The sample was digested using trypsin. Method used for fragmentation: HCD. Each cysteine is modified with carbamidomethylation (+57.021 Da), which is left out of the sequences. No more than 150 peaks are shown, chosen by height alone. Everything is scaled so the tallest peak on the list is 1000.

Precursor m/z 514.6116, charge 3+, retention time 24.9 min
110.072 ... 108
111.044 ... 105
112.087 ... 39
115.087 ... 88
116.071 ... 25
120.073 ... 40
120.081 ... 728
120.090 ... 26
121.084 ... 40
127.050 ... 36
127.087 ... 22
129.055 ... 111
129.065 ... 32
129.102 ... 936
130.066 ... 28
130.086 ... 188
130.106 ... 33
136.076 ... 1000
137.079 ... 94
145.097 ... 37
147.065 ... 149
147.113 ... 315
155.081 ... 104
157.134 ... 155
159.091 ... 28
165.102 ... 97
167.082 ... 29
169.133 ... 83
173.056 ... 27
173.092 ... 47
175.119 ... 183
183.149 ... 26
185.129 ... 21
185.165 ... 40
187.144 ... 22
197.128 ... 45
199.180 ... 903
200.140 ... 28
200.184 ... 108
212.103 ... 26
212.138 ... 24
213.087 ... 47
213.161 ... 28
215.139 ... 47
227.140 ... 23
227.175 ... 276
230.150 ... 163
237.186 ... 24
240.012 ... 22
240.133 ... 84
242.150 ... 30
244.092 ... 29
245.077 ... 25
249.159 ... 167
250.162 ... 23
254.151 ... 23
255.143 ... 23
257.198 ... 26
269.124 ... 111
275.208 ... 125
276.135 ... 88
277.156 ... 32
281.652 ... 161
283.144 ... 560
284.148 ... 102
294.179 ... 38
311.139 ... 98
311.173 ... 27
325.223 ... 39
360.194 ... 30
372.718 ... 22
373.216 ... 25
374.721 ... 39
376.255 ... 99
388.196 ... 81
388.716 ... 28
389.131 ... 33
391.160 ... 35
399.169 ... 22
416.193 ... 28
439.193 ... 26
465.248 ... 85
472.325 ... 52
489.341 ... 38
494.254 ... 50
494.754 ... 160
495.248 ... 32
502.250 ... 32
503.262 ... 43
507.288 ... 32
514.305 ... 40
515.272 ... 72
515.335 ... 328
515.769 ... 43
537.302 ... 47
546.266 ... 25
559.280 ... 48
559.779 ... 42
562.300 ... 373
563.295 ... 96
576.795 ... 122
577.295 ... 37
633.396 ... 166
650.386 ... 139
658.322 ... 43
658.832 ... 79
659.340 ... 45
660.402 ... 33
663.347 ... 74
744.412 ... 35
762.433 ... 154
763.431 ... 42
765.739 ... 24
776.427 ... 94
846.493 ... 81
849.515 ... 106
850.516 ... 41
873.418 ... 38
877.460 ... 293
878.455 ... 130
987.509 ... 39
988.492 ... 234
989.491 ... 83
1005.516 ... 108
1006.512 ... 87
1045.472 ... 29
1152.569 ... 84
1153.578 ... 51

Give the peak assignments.
- y1, 147.11
- y2, 275.21
- y3, 376.26
- y4, 489.34
- y6, 633.40
- y7, 762.43
- y8, 877.46
- y9, 1005.52
- y9²⁺, 503.26
- y10, 1152.57
- y10²⁺, 576.80
- y11²⁺, 658.32
- b2, 227.18
- b4, 537.30
- y1-H2O, 129.10
- y1-NH3, 130.09
- y2-H2O, 257.20
- y7-H2O, 744.41
- y7-H2O²⁺, 372.72
- y9-H2O, 987.51
- y9-NH3, 988.49
- y9-H2O²⁺, 494.25
- y9-NH3²⁺, 494.75
- a2, 199.18
- internal-LT-CO, 187.14
- internal-LT-H2O, 197.13
- internal-TK-H2O, 212.14
- internal-LT, 215.14
- internal-TK, 230.15
- internal-QD, 244.09
- internal-DE, 245.08
- internal-IY-CO, 249.16
- internal-FQ, 276.14
- internal-IY, 277.16
- internal-YF-CO, 283.14
- internal-YF, 311.14
- internal-DEGS, 389.13
- internal-FQD, 391.16
- internal-YFQ, 439.19
- imm F, 120.08
- imm Y, 136.08
- imm F iso1, 121.08
- y1-H2O iso1, 130.11
- imm Y iso1, 137.08
- a2 iso1, 200.18
- internal-IY-CO iso1, 250.16
- internal-YF-CO iso1, 284.15
- y10²⁺ iso1, 577.30
- y7 iso1, 763.43
- y8 iso1, 878.46
- y9-NH3 iso1, 989.49
- y9 iso1, 1006.51
- y10 iso1, 1153.58

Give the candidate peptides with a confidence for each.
{"IIYFQDEGSLTKK": 0.99}

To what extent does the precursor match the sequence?
Calculation gives m/z 514.6118, hence an error of -0.5 ppm.

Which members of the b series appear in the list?
b2 and b4.